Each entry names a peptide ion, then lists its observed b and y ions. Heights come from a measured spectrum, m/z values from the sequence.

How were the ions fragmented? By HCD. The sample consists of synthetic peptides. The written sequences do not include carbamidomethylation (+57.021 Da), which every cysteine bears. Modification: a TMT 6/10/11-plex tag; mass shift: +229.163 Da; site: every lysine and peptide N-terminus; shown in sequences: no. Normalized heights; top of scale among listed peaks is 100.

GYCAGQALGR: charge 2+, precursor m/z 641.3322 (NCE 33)
175.119: 100 y1
232.140: 23 y2
287.192: 39 b1
345.224: 17 y3
416.262: 17 y4
450.255: 42 b2
544.320: 6 y5
601.342: 31 y6
610.286: 45 b3
672.379: 33 y7
681.323: 57 b4
738.344: 33 b5
832.409: 32 y8
866.403: 65 b6
937.440: 81 b7
995.473: 30 y9
1050.524: 34 b8
1107.545: 35 b9

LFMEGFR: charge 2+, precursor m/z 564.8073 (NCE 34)
175.119: 74 y1
322.187: 3 y2
343.254: 52 b1
379.209: 100 y3
490.323: 42 b2
508.251: 7 y4
621.363: 42 b3
639.292: 17 y5
750.406: 76 b4
786.360: 59 y6
807.427: 72 b5
954.496: 28 b6

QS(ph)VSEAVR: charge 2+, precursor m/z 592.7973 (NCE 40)
175.119: 100 y1
274.187: 7 y2
345.224: 35 y3
358.229: 25 b1
474.267: 10 y4
561.299: 17 y5
660.367: 19 y6

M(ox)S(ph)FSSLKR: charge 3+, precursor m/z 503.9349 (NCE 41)
175.119: 100 y1
266.692: 8 y2++
323.234: 18 y3++
366.750: 34 y4++
377.206: 5 b1
410.266: 20 y5++
483.800: 48 y6++
532.377: 1 y2
819.525: 2 y5